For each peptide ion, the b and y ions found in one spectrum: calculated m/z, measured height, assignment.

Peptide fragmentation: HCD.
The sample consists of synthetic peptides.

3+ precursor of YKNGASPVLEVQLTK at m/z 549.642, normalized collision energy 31
136.074 51 immonium Y
147.113 29 y1
248.160 15 y2
359.680 24 b7++
361.245 11 y3
415.753 8 y7++
489.303 13 y4
513.813 12 y9++
534.267 6 b5
588.372 41 y5
621.299 29 b6
717.414 87 y6
817.420 35 b8
830.498 100 y7
929.567 10 y8
930.504 6 b9

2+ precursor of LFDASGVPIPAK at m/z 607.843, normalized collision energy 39
147.113 12 y1
218.150 9 y2
261.160 8 b2
315.203 100 y3
376.187 12 b3
428.287 2 y4
447.224 1 b4
525.340 24 y5
534.256 1 b5
591.277 1 b6
624.408 1 y6
681.429 3 y7
690.346 1 b7
768.461 5 y8
787.398 1 b8
839.499 4 y9
954.525 5 y10
1101.594 1 y11

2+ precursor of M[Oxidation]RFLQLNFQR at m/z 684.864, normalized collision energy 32
175.119 100 y1
450.246 15 y3
564.289 22 y4
564.296 22 b4
677.373 57 y5
692.355 12 b5
805.432 49 y6
805.439 49 b6
918.516 17 y7
919.482 17 b7
1065.584 40 y8
1194.609 18 b9

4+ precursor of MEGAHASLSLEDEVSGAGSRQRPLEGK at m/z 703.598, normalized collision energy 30
147.113 6 y1
204.134 3 y2
261.090 9 b2
342.642 2 b7++
442.700 4 b9++
499.242 2 b10++
524.281 20 y15+++
526.208 7 b5
543.314 2 y5
562.624 8 y16+++
563.763 3 b11++
597.245 7 b6
621.277 9 b12++
628.347 17 y12++
643.333 6 y18+++
662.306 3 b20+++
671.863 100 y13++
684.277 7 b7
685.798 6 b13++
721.397 54 y14++
735.332 3 b14++
785.918 35 y15++
797.361 17 b8
808.414 3 y23+++
843.432 86 y16++
851.100 4 y25+++
884.393 33 b9
907.953 56 y17++
964.495 10 y18++
997.477 15 b10
1008.011 13 y19++
1241.547 7 b12
1370.589 3 b13

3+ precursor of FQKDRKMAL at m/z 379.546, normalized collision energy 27
132.102 60 y1
203.139 19 y2
276.134 18 b2
309.691 8 y5++
431.252 100 y7++
467.750 21 b7++
503.269 35 b8++
618.376 14 y5
733.403 14 y6

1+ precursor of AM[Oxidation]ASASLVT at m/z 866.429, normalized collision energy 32
219.080 100 b2
219.134 9 y2
290.117 69 b3
377.149 54 b4
419.250 2 y4
448.186 28 b5
535.218 31 b6
648.302 31 b7
747.371 11 b8

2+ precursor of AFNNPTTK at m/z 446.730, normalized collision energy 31
147.113 13 y1
219.113 29 b2
248.160 27 y2
333.156 5 b3
349.208 8 y3
411.211 5 y7++
446.261 95 y4
560.304 35 y5
674.347 100 y6
821.415 10 y7

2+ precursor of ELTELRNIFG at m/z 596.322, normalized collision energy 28
223.108 100 y2
243.134 27 b2
336.192 1 y3
344.182 5 b3
428.730 7 b7++
473.224 2 b4
475.259 3 y8++
485.272 5 b8++
606.336 17 y5
719.420 31 y6
742.409 7 b6
848.462 29 y7
856.452 32 b7
949.510 93 y8
969.536 49 b8
1062.594 2 y9

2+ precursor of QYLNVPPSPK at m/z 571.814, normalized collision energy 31
147.113 5 y1
244.166 18 y2
292.129 8 b2
331.198 6 y3
405.213 5 b3
426.253 1 y8++
428.250 10 y4
519.256 2 b4
525.303 100 y5
618.325 2 b5
624.372 10 y6
738.414 18 y7
851.499 24 y8
1014.562 3 y9

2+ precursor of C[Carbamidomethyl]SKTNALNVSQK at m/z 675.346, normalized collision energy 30
147.113 64 y1
275.171 23 y2
362.203 62 y3
494.748 9 b9++
988.488 100 b9
1075.520 66 b10
1203.579 58 b11

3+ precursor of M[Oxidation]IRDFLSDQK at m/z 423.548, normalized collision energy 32
147.113 27 y1
239.119 3 y4++
261.127 1 b2
266.631 8 b4++
275.171 50 y2
295.661 1 y5++
340.165 2 b5++
369.195 1 y6++
390.198 14 y3
417.228 4 b3
440.223 16 b7++
477.230 100 y4
504.759 6 y8++
532.255 44 b4
561.301 5 y9++
590.314 15 y5
679.323 76 b5
737.383 2 y6
792.407 6 b6
852.410 1 y7
879.439 1 b7
994.466 1 b8